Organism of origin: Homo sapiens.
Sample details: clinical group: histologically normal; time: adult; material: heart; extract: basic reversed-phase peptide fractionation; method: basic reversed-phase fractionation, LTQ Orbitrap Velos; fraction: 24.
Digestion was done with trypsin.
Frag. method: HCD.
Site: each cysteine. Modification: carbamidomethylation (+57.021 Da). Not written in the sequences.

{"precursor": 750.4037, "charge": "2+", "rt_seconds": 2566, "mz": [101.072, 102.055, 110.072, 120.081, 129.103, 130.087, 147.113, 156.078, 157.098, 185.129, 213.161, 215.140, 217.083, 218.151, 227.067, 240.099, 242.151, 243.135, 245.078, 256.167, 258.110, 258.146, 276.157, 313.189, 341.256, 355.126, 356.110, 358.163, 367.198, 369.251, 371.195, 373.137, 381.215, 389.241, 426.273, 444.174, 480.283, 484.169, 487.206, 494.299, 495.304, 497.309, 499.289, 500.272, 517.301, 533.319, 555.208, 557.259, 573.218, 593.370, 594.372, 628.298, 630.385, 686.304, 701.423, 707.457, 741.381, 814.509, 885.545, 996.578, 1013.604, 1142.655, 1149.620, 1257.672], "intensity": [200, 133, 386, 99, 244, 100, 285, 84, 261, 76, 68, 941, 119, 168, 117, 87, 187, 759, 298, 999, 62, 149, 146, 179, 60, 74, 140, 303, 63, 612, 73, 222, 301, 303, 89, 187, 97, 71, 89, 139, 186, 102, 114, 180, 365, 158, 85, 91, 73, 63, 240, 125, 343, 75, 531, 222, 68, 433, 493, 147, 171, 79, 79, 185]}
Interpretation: IEDEQALAIQLQ[Deamidated]K
ID confidence: very high, 99%
Mods: deamidation on Q12 | Mass error: +3.3 ppm
Peak assignments:
101.072 Q immonium
102.055 E immonium
129.103 y1-H2O
130.087 y1-NH3
147.113 y1
185.129 internal-AL
215.140 a2
217.083 internal-ED-CO
227.067 internal-ED-H2O
240.099 internal-EQ-H2O
242.151 internal-IQ
243.135 b2
245.078 internal-ED
256.167 internal-ALA
258.110 internal-EQ
258.146 y2-H2O
276.157 y2
313.189 internal-QAL
355.126 internal-DEQ-H2O
358.163 b3
369.251 internal-ALAI
371.195 internal-QLQ[Deamidated]
373.137 internal-DEQ
389.241 y3
426.273 internal-LAIQ
444.174 internal-DEQA
487.206 b4
499.289 y4-H2O
500.272 y4-NH3
517.301 y4
630.385 y5
686.304 b6
701.423 y6
814.509 y7
885.545 y8
996.578 y9-NH3
1013.604 y9
1142.655 y10
1257.672 y11